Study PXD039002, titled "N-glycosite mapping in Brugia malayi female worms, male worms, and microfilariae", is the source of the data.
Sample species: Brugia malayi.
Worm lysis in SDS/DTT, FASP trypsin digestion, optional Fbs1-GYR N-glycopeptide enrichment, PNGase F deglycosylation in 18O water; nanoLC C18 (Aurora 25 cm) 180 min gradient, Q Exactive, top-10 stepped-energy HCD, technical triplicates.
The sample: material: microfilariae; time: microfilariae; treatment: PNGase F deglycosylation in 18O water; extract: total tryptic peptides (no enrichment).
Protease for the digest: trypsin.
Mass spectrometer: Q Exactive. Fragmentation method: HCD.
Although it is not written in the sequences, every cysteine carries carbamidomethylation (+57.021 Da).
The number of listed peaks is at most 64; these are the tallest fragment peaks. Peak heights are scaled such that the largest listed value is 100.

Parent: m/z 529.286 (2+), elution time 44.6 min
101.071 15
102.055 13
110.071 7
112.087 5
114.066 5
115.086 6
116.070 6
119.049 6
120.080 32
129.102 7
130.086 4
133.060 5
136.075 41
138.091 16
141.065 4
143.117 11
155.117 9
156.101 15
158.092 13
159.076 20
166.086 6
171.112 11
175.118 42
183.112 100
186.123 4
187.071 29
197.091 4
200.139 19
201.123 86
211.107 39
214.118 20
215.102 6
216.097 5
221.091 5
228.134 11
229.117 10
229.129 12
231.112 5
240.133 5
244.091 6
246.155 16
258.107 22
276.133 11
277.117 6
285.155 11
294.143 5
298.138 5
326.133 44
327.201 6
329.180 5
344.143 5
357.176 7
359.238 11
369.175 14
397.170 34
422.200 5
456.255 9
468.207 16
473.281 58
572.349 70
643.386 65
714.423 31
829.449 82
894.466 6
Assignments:
  175.118 y1
  246.155 y2
  359.238 y3
  473.281 y4
  572.349 y5
  643.386 y6
  714.423 y7
  829.449 y8
  229.117 b2
  344.143 b3
  158.092 y1-NH3
  229.129 y2-NH3
  456.255 y4-NH3
  211.107 b2-H2O
  326.133 b3-H2O
  397.170 b4-H2O
  468.207 b5-H2O
  102.055 a1
  201.123 a2
  143.117 internal AV-CO
  159.076 internal DA-CO
  171.112 internal AV
  186.123 internal VN-CO
  187.071 internal DA
  200.139 internal NI-CO
  214.118 internal VN
  215.102 internal VD
  228.134 internal NI
  258.107 internal DAA
  285.155 internal AVN
  327.201 internal VNI
  357.176 internal VDAA
  112.087 imm R-NH3
Best candidate: EVDAAVNIAR
Estimated confidence: 99%
Mods: none
Intensity explained: 69%
Cleavages seen: 8 of 9
Protein's organism: Brugia malayi
Neutral mass: 1056.557 Da
Order not shown by the fragments: E1-V2